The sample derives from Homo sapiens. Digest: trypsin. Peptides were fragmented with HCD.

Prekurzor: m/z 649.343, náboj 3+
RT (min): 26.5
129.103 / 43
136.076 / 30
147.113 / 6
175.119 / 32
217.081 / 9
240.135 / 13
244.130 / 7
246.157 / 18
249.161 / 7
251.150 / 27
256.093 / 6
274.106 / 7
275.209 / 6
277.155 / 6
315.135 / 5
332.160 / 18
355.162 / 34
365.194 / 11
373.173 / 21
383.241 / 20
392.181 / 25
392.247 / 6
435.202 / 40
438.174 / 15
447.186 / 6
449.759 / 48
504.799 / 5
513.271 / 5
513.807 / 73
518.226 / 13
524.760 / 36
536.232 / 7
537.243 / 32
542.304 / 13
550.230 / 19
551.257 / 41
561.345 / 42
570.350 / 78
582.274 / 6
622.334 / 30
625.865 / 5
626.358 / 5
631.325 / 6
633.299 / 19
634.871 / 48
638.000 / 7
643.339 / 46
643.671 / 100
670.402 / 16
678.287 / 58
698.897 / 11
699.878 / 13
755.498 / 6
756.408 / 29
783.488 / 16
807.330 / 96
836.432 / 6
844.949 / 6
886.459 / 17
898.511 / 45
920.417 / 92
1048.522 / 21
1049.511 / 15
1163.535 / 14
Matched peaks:
y1 175.12
y3 435.20
y4 550.23
y5 678.29
y6 807.33
y7 920.42
y8 1048.52
y8^2 524.76
y9 1163.54
y9^2 582.27
b4 542.30
b5 670.40
b6 783.49
b6^2 392.25
b7 898.51
b7^2 449.76
b8^2 513.81
b9^2 570.35
b10^2 634.87
b11^2 698.90
b12^2 756.41
b14^2 886.46
b6-H2O^2 383.24
b8-H2O^2 504.80
b9-H2O^2 561.35
b10-H2O^2 625.87
b10-NH3^2 626.36
p-H2O^3 643.34
p-NH3^3 643.67
int DK 244.13
Sequence: KRQEKIDKLEQDMER
P(correct): 0.99
Alternatives: none
PTMs: none
Chemical formula: C80H140N26O28S
Calculated monoisotopic mass: 1945.0051 Da
Bond coverage: 10 of 14
From protein: Zinc finger CCCH domain-containing protein 15 (ZC3H15, Q8WU90)
Protein positions: 262-276
Measured neutral mass: 1945.007 Da